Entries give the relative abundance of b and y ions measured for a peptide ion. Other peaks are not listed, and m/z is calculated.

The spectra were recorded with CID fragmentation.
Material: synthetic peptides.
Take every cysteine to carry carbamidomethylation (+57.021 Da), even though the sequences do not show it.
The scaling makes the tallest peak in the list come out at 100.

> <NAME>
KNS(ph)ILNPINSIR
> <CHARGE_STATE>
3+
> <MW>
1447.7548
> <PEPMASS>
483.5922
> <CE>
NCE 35
picco 175.119: 6 (y1)
picco 243.145: 7 (b2)
picco 245.143: 1 (y4++)
picco 262.117: 2 (b4++)
picco 288.203: 3 (y2)
picco 318.659: 11 (b5++)
picco 350.211: 89 (y6++)
picco 375.235: 25 (y3)
picco 407.233: 32 (y7++)
picco 410.144: 7 (b3)
picco 424.207: 46 (b7++)
picco 463.775: 6 (y8++)
picco 489.278: 100 (y4)
picco 523.228: 5 (b4)
picco 537.771: 10 (b9++)
picco 581.287: 1 (b10++)
picco 602.362: 8 (y5)
picco 603.816: 18 (y10++)
picco 636.312: 19 (b5)
picco 637.829: 9 (b11++)
picco 699.415: 20 (y6)
picco 750.355: 53 (b6)
picco 813.458: 1 (y7)
picco 847.407: 1 (b7)
picco 960.491: 1 (b8)

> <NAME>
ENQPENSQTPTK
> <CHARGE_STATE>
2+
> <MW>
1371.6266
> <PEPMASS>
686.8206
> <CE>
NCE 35
picco 244.093: 4 (b2)
picco 248.160: 2 (y2)
picco 345.213: 30 (y3)
picco 372.151: 11 (b3)
picco 446.261: 17 (y4)
picco 452.722: 1 (y8++)
picco 469.204: 2 (b4)
picco 501.249: 26 (y9++)
picco 565.278: 19 (y10++)
picco 574.320: 7 (y5)
picco 598.247: 3 (b5)
picco 622.299: 5 (y11++)
picco 661.352: 18 (y6)
picco 712.290: 2 (b6)
picco 775.394: 8 (y7)
picco 799.322: 1 (b7)
picco 904.437: 5 (y8)
picco 927.380: 3 (b8)
picco 1001.490: 100 (y9)
picco 1028.428: 8 (b9)
picco 1129.548: 2 (y10)
picco 1226.528: 3 (b11)
picco 1243.591: 3 (y11)

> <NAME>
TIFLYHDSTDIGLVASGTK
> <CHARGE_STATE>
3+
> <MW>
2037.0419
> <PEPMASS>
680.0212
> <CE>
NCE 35
picco 215.139: 3 (b2)
picco 305.182: 2 (y3)
picco 362.207: 1 (b3)
picco 392.214: 6 (y4)
picco 423.258: 5 (y9++)
picco 463.251: 11 (y5)
picco 562.320: 16 (y6)
picco 597.277: 9 (b10++)
picco 632.325: 3 (y13++)
picco 653.819: 19 (b11++)
picco 675.404: 2 (y7)
picco 700.854: 2 (y14++)
picco 732.425: 30 (y8)
picco 738.872: 13 (b13++)
picco 782.386: 7 (y15++)
picco 788.406: 10 (b14++)
picco 823.925: 10 (b15++)
picco 838.928: 7 (y16++)
picco 845.509: 3 (y9)
picco 867.441: 6 (b16++)
picco 912.462: 100 (y17++)
picco 946.475: 7 (b18++)
picco 960.536: 2 (y10)
picco 1193.547: 5 (b10)
picco 1363.653: 2 (b12)